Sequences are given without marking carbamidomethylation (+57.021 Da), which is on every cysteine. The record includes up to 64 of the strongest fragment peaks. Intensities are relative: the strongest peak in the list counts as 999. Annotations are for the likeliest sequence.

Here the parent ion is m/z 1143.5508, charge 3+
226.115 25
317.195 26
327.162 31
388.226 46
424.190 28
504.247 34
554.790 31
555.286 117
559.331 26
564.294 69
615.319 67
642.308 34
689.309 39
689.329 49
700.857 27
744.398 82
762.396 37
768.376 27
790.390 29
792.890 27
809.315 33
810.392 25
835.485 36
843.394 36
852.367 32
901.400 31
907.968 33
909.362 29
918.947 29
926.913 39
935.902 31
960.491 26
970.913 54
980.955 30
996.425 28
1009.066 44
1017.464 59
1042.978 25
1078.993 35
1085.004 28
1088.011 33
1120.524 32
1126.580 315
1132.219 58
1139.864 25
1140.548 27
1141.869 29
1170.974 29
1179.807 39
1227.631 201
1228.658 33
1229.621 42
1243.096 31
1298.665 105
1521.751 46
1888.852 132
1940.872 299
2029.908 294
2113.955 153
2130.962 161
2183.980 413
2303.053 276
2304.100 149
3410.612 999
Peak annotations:
m/z 317.20: y3
m/z 388.23: y4
m/z 424.19: b6-H2O
m/z 554.79: y12-H2O(2+)
m/z 555.29: b7
m/z 642.31: b8
m/z 744.40: y8
m/z 762.40: y17-H2O(2+)
m/z 907.97: y19(2+)
m/z 1126.58: y12
m/z 1227.63: y13
m/z 1298.67: y14
m/z 1940.87: b21-H2O
m/z 2029.91: b22
m/z 2113.96: b23-NH3
m/z 2130.96: b23
m/z 2183.98: b24-H2O
m/z 2303.05: b25
Likeliest peptide: AGQGAGLSSTDPATGEDVWSAATATPADVADAVAAAR [fairly confident, 90%]
PTMs: none; Formula: C143H226N42O56; Intensity explained: 49%; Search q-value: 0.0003; Protein: N-succinylglutamate 5-semialdehyde dehydrogenase 2 (astD2, Q9A7W2); Organism: Caulobacter vibrioides; Neutral mass: 3427.631 Da; Order not fixed by the main ion series: A1-L7, S9-V18, W19-A22, P26-V29, A30-V33, A35-R37

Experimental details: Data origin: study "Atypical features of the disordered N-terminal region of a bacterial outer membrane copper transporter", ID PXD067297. Sample: Caulobacter vibrioides NA1000. Conditions of this sample: strain: NA1000; medium: PYE. Digestion: trypsin. Acquisition instrument: timsTOF Pro.